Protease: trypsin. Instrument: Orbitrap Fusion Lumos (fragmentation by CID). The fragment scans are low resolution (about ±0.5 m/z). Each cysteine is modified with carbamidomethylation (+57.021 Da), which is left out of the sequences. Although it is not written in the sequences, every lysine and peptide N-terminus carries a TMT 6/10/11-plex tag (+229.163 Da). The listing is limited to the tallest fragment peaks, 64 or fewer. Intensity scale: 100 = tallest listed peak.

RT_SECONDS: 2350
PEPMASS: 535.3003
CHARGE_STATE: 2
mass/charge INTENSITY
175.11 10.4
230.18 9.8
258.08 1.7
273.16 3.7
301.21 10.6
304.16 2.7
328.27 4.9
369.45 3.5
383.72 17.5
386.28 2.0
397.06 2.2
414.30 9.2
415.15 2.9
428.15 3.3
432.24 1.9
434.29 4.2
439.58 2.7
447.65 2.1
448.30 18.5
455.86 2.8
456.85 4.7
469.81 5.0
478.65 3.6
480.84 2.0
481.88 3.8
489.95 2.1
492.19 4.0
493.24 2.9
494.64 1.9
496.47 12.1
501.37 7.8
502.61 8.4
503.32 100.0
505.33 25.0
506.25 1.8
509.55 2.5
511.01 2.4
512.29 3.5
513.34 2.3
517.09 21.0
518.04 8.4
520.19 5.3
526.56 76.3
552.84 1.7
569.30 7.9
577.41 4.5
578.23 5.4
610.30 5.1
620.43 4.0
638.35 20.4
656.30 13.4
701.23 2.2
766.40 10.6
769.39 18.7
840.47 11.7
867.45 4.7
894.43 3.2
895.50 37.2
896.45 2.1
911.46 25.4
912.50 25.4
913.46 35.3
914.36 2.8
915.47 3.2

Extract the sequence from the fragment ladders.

For the precursor at m/z 535.3003 in charge state 2+, the neutral mass is 1068.586 Da.

y series, C-terminal residue first, counted from water plus a proton (19.018):
y1 175.11: +156.09 = R
y2 304.16: +129.05 = E
y3 432.24: +128.08 = Q
y4 569.30: +137.06 = H
y5 656.30: +87.00 = S
y6 769.39: +113.09 = L/I
Taking the last y ion from MH+ leaves 300.20 = A with the terminal +229.16

b ions read from the N-terminal end; the starting point is a proton (1.007):
b1 301.21: +300.20 = A with the terminal +229.16
b2 414.30: +113.09 = L/I
b3 501.37: +87.07 = S
b4 638.35: +136.98 = H
b5 766.40: +128.05 = Q
b6 895.50: +129.10 = E
Taking water and the last b ion from MH+ leaves 156.08 = R

The spectrum matches ALSHQER, whose calculated mass is 1068.588 Da. Telling L from I takes more than these masses.

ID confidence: very strong
Peak annotations: 175.11: y_1; 273.16: a_1; 301.21: b_1; 304.16: y_2; 383.72: b_5^2; 386.28: a_2; 414.30: b_2; 432.24: y_3; 448.30: b_6^2; 501.37: b_3; 526.56: precursor-H2O^2; 569.30: y_4; 620.43: b_4-H2O; 638.35: b_4; 656.30: y_5; 766.40: b_5; 769.39: y_6; 867.45: a_6; 895.50: b_6; 896.45: b_6 13C